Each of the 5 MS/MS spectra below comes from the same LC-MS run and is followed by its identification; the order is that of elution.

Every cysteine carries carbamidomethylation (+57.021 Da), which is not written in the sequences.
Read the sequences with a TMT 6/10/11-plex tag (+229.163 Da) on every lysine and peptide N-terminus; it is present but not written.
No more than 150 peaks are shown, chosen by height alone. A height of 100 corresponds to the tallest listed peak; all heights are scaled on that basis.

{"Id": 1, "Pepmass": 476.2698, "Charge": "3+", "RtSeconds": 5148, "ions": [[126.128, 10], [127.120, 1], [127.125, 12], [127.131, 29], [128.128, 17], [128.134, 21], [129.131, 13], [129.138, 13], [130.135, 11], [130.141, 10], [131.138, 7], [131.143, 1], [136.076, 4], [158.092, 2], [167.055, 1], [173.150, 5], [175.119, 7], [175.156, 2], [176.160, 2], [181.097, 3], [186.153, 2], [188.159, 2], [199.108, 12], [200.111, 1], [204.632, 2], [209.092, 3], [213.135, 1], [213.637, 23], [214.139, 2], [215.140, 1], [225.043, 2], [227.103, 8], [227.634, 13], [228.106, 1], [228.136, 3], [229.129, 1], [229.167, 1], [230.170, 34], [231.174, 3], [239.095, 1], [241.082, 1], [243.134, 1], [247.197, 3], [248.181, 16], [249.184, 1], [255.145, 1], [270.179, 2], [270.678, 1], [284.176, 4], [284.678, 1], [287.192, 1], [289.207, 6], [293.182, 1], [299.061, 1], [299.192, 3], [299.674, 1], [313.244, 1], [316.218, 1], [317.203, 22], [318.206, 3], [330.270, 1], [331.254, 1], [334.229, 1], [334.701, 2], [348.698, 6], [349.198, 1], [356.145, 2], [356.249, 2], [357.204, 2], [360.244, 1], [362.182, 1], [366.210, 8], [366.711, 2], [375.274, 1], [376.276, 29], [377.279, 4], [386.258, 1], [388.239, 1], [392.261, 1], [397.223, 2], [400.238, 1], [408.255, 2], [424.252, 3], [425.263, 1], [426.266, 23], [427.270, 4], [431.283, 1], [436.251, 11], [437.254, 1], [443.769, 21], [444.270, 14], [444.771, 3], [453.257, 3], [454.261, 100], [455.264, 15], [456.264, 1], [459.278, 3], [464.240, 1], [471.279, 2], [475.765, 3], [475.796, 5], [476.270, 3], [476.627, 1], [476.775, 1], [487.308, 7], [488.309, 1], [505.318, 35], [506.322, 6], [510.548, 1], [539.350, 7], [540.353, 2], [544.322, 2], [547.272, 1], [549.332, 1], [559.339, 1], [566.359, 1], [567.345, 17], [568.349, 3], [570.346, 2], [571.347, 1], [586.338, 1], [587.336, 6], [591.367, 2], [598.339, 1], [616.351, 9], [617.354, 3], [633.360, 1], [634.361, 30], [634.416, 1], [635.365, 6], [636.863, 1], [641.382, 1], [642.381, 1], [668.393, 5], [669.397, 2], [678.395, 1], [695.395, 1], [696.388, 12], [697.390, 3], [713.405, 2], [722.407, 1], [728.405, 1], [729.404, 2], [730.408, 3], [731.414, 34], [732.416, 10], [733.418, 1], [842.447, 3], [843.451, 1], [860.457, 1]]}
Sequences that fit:
1. SHLEPEEK, 0.99
Assignments:
376.276: y1
505.318: y2
634.361: y3
731.414: y4
366.210: y4++
860.457: y5
317.203: b1
454.261: b2
227.634: b2++
567.345: b3
284.176: b3++
696.388: b4
348.698: b4++
397.223: b5++
487.308: y2-H2O
616.351: y3-H2O
713.405: y4-H2O
357.204: y4-H2O++
842.447: y5-H2O
436.251: b2-H2O
549.332: b3-H2O
289.207: a1
426.266: a2
539.350: a3
668.393: a4
476.270: precursor+++
199.108: int(EP-CO)
209.092: int(EP-H2O)
215.140: int(LE-CO)
227.103: int(EP)
243.134: int(LE)
356.145: int(EPE)
230.170: intact tag
126.128: reporter
127.120: reporter
127.125: reporter
127.131: reporter
128.128: reporter
128.134: reporter
129.131: reporter
129.138: reporter
130.135: reporter
130.141: reporter
131.138: reporter
131.143: reporter
200.111: int(EP-CO) iso1
228.106: int(EP) iso1
228.136: b2++ iso1
231.174: intact tag iso1
284.678: b3++ iso1
318.206: b1 iso1
349.198: b4++ iso1
366.711: y4++ iso1
377.279: y1 iso1
427.270: a2 iso1
437.254: b2-H2O iso1
455.264: b2 iso1
456.264: b2 iso2
488.309: y2-H2O iso1
506.322: y2 iso1
540.353: a3 iso1
568.349: b3 iso1
617.354: y3-H2O iso1
635.365: y3 iso1
669.397: a4 iso1
697.390: b4 iso1
732.416: y4 iso1
733.418: y4 iso2
843.451: y5-H2O iso1

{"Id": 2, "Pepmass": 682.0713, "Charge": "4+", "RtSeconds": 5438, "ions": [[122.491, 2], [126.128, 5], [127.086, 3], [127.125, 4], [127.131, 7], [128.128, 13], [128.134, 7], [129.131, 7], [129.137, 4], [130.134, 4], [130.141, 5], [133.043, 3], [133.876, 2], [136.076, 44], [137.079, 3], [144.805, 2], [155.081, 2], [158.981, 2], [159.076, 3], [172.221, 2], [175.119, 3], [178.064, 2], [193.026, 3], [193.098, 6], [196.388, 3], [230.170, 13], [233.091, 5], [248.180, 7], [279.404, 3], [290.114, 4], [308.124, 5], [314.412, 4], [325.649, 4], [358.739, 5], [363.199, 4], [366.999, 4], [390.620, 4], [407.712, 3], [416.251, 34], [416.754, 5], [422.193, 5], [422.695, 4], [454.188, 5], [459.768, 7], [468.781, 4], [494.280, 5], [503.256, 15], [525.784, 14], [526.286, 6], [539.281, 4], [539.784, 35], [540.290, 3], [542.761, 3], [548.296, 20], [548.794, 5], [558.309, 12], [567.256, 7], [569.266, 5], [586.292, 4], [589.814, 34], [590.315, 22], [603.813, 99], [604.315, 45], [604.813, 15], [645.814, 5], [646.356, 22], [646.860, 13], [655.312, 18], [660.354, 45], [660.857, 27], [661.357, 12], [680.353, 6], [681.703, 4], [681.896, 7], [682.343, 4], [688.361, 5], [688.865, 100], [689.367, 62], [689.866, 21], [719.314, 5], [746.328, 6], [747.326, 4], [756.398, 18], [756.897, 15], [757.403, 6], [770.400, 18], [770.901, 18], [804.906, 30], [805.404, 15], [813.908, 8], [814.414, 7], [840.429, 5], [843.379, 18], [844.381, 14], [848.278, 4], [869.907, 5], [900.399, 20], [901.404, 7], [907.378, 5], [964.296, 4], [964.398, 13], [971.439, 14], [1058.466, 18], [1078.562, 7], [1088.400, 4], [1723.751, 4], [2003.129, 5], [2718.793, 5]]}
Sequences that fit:
1. KEDSCQLGYSAGPCM[Oxidation]GM[Oxidation]TSR, 0.90
Assignments:
175.119: y1
363.199: y3
567.256: y5
358.739: b2++
416.251: b3++
459.768: b4++
1078.562: b5
539.784: b5++
603.813: b6++
660.354: b7++
688.865: b8++
770.400: b9++
813.908: b10++
503.256: y5-CH4SO
907.378: y8-CH4SO
964.398: y9-CH4SO
680.353: b8-NH3++
804.906: b10-H2O++
840.429: b11-H2O++
127.086: int(GP-CO)
155.081: int(GP)
159.076: int(SA)
290.114: int(GYS-H2O)
308.124: int(GYS)
133.043: Imm-C(cam)
136.076: Imm-Y
230.170: intact tag
126.128: reporter
127.125: reporter
127.131: reporter
128.128: reporter
128.134: reporter
129.131: reporter
129.137: reporter
130.134: reporter
130.141: reporter
137.079: Imm-Y iso1
416.754: b3++ iso1
540.290: b5++ iso1
604.315: b6++ iso1
604.813: b6++ iso2
660.857: b7++ iso1
661.357: b7++ iso2
689.367: b8++ iso1
689.866: b8++ iso2
770.901: b9++ iso1
805.404: b10-H2O++ iso1
814.414: b10++ iso1

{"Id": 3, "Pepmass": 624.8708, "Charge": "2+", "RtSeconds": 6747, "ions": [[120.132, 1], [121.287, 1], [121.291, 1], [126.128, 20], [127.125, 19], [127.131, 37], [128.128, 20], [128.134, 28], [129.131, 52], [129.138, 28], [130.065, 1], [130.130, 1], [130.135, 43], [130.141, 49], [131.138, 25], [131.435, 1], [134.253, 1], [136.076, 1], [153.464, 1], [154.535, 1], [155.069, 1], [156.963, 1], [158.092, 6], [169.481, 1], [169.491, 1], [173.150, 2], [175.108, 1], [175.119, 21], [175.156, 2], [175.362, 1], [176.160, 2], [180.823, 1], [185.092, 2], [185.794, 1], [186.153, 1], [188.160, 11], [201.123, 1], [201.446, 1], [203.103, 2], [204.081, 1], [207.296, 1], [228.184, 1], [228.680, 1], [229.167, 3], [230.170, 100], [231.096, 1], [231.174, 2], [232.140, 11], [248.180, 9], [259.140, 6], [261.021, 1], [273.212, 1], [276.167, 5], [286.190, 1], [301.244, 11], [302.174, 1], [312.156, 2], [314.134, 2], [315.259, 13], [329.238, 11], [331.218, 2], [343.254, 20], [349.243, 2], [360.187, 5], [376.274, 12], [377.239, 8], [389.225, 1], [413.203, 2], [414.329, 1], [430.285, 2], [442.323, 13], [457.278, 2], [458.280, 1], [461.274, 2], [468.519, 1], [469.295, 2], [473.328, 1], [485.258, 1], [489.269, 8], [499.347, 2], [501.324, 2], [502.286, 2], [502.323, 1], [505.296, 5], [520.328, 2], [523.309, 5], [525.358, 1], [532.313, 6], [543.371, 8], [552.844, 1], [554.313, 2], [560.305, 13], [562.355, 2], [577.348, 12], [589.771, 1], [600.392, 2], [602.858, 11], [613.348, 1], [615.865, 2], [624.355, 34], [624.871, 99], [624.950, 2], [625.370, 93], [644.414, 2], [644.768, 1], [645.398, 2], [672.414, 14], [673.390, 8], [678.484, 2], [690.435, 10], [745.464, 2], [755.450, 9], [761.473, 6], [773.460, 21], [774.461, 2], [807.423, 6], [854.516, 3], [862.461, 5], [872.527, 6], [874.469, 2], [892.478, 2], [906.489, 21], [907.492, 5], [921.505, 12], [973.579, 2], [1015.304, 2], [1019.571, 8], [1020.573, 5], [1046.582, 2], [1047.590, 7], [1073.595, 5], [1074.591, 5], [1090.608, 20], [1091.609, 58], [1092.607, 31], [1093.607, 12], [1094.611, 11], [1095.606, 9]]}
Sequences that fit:
1. IVTETVTTR, 0.99
Assignments:
175.119: y1
276.167: y2
807.423: y7
906.489: y8
343.254: b1
442.323: b2
543.371: b3
672.414: b4
773.460: b5
872.527: b6
973.579: b7
158.092: y1-NH3
259.140: y2-NH3
360.187: y3-NH3
560.305: y5-NH3
525.358: b3-H2O
755.450: b5-H2O
854.516: b6-H2O
315.259: a1
414.329: a2
644.414: a4
745.464: a5
615.865: precursor-H2O++
624.871: precursor++
302.174: int(TVT)
230.170: intact tag
126.128: reporter
127.125: reporter
127.131: reporter
128.128: reporter
128.134: reporter
129.131: reporter
129.138: reporter
130.130: reporter
130.135: reporter
130.141: reporter
131.138: reporter
231.174: intact tag iso1
625.370: precursor++ iso1
774.461: b5 iso1
907.492: y8 iso1
Further peaks fit a co-eluting peptide: VCALGGSK/2 at m/z 625.37, with y1 376.274, b2 489.269, y3 520.328, y4 577.348, b4 673.390, y5 690.435, y6 761.473, b7 874.469, y7 921.505

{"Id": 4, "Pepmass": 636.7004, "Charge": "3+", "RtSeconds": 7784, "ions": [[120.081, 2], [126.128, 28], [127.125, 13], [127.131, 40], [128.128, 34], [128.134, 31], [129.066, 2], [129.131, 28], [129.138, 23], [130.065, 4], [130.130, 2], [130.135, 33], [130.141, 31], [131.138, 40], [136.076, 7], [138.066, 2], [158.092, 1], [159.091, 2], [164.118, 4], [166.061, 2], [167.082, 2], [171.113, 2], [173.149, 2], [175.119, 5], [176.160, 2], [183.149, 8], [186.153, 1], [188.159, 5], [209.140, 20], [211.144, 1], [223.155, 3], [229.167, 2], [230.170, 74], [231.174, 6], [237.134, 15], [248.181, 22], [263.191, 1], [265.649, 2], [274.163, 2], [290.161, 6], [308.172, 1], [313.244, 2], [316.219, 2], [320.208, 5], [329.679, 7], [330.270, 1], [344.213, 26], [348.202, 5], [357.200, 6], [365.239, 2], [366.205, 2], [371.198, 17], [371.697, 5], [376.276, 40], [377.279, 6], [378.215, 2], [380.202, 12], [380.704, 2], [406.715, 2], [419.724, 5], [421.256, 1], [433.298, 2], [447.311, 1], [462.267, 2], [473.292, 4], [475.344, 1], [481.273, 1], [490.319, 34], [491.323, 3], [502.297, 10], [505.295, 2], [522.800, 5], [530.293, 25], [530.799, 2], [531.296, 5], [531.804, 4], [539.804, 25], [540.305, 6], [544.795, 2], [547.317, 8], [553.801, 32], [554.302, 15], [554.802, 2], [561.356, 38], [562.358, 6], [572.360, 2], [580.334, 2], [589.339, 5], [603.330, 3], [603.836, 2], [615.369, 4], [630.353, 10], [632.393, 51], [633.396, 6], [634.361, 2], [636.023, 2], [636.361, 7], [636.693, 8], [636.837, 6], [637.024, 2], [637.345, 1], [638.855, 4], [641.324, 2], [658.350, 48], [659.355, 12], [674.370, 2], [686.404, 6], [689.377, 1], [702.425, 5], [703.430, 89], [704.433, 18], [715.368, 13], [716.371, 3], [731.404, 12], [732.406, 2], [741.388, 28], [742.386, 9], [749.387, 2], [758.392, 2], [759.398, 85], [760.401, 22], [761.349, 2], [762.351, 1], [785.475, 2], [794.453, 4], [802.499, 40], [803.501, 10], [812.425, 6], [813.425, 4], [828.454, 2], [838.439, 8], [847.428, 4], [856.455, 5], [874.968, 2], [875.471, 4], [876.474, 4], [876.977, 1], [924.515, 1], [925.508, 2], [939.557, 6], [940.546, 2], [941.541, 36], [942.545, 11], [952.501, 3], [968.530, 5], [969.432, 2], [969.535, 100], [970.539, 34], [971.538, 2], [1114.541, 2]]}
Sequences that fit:
1. NWQTPLHVAAANK, 0.99
Assignments:
376.276: y1
490.319: y2
561.356: y3
632.393: y4
703.430: y5
802.499: y6
939.557: y7
344.213: b1
530.293: b2
658.350: b3
759.398: b4
856.455: b5
969.535: b6
553.801: b7++
603.330: b8++
638.855: b9++
674.370: b10++
473.292: y2-NH3
615.369: y4-NH3
686.404: y5-NH3
785.475: y6-NH3
641.324: b3-NH3
741.388: b4-H2O
838.439: b5-H2O
952.501: b6-NH3
544.795: b7-H2O++
758.392: b12-NH3++
316.219: a1
502.297: a2
630.353: a3
731.404: a4
828.454: a5
941.541: a6
171.113: int(VA)
183.149: int(PL-CO)
209.140: int(HV-CO)
211.144: int(PL)
237.134: int(HV)
308.172: int(HVA)
348.202: int(PLH)
421.256: int(LHVA)
159.091: Imm-W
230.170: intact tag
126.128: reporter
127.125: reporter
127.131: reporter
128.128: reporter
128.134: reporter
129.131: reporter
129.138: reporter
130.130: reporter
130.135: reporter
130.141: reporter
131.138: reporter
231.174: intact tag iso1
377.279: y1 iso1
491.323: y2 iso1
531.296: b2 iso1
554.302: b7++ iso1
554.802: b7++ iso2
562.358: y3 iso1
603.836: b8++ iso1
633.396: y4 iso1
659.355: b3 iso1
704.433: y5 iso1
732.406: a4 iso1
742.386: b4-H2O iso1
760.401: b4 iso1
803.501: y6 iso1
942.545: a6 iso1
970.539: b6 iso1
971.538: b6 iso2

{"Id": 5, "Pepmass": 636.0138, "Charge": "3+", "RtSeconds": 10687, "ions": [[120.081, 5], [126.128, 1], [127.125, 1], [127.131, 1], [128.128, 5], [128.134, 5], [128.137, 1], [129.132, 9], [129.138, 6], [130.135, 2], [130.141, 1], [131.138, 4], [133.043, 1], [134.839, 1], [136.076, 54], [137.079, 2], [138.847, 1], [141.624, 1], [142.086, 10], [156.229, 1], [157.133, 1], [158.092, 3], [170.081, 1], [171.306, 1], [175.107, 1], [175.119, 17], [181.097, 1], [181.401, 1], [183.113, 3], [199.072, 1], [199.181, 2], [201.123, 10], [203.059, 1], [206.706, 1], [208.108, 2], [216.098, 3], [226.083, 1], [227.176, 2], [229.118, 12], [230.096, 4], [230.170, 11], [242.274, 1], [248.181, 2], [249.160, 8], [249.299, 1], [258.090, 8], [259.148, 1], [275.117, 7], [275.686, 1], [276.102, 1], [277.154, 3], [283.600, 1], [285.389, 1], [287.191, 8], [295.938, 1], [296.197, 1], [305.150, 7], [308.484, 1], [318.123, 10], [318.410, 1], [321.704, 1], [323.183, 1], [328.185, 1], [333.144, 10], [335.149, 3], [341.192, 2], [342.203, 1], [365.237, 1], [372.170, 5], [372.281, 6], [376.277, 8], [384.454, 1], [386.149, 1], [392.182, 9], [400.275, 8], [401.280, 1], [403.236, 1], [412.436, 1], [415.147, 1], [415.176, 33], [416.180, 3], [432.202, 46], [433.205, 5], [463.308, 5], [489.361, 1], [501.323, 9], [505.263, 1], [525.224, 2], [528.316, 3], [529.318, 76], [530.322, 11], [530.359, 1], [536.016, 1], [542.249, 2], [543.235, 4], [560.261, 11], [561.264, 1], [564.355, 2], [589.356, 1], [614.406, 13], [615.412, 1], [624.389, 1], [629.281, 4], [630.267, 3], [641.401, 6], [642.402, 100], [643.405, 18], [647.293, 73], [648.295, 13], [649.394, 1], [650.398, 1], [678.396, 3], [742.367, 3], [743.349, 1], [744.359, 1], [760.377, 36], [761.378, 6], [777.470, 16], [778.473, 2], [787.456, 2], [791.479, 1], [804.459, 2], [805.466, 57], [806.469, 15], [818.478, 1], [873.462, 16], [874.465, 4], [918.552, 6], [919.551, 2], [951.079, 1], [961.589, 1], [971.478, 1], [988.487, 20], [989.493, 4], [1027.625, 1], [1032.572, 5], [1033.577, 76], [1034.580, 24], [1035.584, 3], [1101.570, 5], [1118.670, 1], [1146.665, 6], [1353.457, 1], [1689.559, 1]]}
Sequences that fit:
1. GLELYLDLLSQPCR, 0.99
Assignments:
175.119: y1
335.149: y2
432.202: y3
560.261: y4
647.293: y5
760.377: y6
873.462: y7
988.487: y8
1101.570: y9
287.191: b1
400.275: b2
529.318: b3
642.402: b4
805.466: b5
918.552: b6
1033.577: b7
1146.665: b8
158.092: y1-NH3
318.123: y2-NH3
415.176: y3-NH3
542.249: y4-H2O
543.235: y4-NH3
629.281: y5-H2O
630.267: y5-NH3
742.367: y6-H2O
743.349: y6-NH3
624.389: b4-H2O
787.456: b5-H2O
372.281: a2
501.323: a3
614.406: a4
777.470: a5
1118.670: a8
183.113: int(LS-H2O)
199.181: int(LL-CO)
201.123: int(LS)
216.098: int(SQ)
227.176: int(LL)
229.118: int(LD)
230.096: int(PC-CO)
249.160: int(LY-CO)
258.090: int(PC)
277.154: int(LY)
342.203: int(LDL)
386.149: int(QPC)
392.182: int(YLD)
505.263: int(LYLD)
133.043: Imm-C(cam)
136.076: Imm-Y
230.170: intact tag
126.128: reporter
127.125: reporter
127.131: reporter
128.128: reporter
128.134: reporter
128.137: reporter
129.132: reporter
129.138: reporter
130.135: reporter
130.141: reporter
131.138: reporter
137.079: Imm-Y iso1
401.280: b2 iso1
416.180: y3-NH3 iso1
433.205: y3 iso1
530.322: b3 iso1
561.264: y4 iso1
615.412: a4 iso1
643.405: b4 iso1
648.295: y5 iso1
744.359: y6-NH3 iso1
761.378: y6 iso1
778.473: a5 iso1
806.469: b5 iso1
874.465: y7 iso1
919.551: b6 iso1
989.493: y8 iso1
1034.580: b7 iso1
1035.584: b7 iso2

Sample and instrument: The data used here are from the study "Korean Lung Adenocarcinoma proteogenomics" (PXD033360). Sample origin: Homo sapiens. Conditions of this sample: material: lung tissue; clinical group: never-smoker lung adenocarcinoma without EGFR or ALK alteration; extract: tryptic peptides, high-pH reversed-phase fraction, global proteome; fraction: 19. The peptides come from proteins digested with trypsin. Mass spectrometer Q Exactive, fragmentation HCD.